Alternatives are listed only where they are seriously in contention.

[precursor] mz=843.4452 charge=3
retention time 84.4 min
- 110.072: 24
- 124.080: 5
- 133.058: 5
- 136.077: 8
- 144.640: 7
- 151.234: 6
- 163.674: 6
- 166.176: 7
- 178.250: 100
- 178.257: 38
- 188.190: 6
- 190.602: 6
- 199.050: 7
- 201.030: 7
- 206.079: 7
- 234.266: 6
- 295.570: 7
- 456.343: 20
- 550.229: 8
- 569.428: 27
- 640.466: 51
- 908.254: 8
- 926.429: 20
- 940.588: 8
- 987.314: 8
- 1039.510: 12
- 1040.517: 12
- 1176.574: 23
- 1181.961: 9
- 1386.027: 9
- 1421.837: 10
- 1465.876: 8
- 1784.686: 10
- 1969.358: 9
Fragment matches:
m/z 926.429: y7
m/z 1039.510: y8 +L
m/z 1176.574: y9 +H
m/z 456.343: b2 +[TMT6plex]-LL
m/z 569.428: b3 +L
m/z 640.466: b4 +A
m/z 940.588: b6 +HY
m/z 550.229: internal PAEDH
m/z 110.072: immonium H
m/z 136.077: immonium Y
m/z 1040.517: y8+i
Sequence: [TMT6plex]-LLLAHYPAEDHLTEQEYTR
Confidence in the match: probable
Modified residues: a TMT 6/10/11-plex tag on the N-terminus | Molecular formula: C111[13C]4H175N28[15N]O35 | Bonds covered: 7 of 18 | Taxon: Desulfitobacterium hafniense | Specificity: one end was not made by the enzyme | Residues the ladder does not order: L1-L2, H5-Y6, P7-D10, T13-R19

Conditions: Source organism: Desulfitobacterium hafniense DCB-2. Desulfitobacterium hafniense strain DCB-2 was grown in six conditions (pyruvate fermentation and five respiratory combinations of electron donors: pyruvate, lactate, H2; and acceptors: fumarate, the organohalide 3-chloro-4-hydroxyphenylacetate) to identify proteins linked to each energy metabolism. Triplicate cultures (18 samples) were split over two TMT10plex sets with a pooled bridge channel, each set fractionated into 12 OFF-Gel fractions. Recorded for this sample: strain: DCB-2; material: cells; extract: OFF-Gel peptide fraction; fraction: 03. The digesting enzyme was trypsin. Spectra were recorded on Orbitrap Fusion Lumos using HCD fragmentation.